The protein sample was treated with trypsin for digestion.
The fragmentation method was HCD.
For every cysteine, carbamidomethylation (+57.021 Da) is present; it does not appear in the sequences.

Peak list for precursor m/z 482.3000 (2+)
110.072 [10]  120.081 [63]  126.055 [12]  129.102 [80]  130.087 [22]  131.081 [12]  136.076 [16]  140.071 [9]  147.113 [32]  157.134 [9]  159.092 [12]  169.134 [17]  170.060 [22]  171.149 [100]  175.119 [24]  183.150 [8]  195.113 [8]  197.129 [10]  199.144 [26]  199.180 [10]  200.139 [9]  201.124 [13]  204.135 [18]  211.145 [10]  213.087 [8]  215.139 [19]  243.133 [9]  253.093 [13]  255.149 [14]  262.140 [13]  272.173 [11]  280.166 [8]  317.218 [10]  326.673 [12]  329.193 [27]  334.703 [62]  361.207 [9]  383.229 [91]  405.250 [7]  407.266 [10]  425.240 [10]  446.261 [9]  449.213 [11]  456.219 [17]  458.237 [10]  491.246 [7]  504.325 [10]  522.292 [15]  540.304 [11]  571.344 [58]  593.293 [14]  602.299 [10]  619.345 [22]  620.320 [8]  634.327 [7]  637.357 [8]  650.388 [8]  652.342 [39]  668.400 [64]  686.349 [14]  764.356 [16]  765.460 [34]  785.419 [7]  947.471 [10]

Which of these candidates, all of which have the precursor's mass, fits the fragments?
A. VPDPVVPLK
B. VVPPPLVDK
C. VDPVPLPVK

Option B: VVPPPLVDK.

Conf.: secure
Peak identities:
129.102 → y1-H2O
130.087 → y1-NH3
147.113 → y1
169.134 → int. VP-CO
171.149 → a2
183.150 → int. PL-CO
195.113 → int. PP
197.129 → int. VP
199.144 → b2
211.145 → int. PL
262.140 → y2
334.703 → y6++
361.207 → y3
383.229 → y7++
405.250 → int. PPPL
407.266 → int. PPLV
425.240 → int. PLVD
522.292 → int. PPLVD
571.344 → y5
619.345 → int. PPPLVD
650.388 → y6-H2O
668.400 → y6
765.460 → y7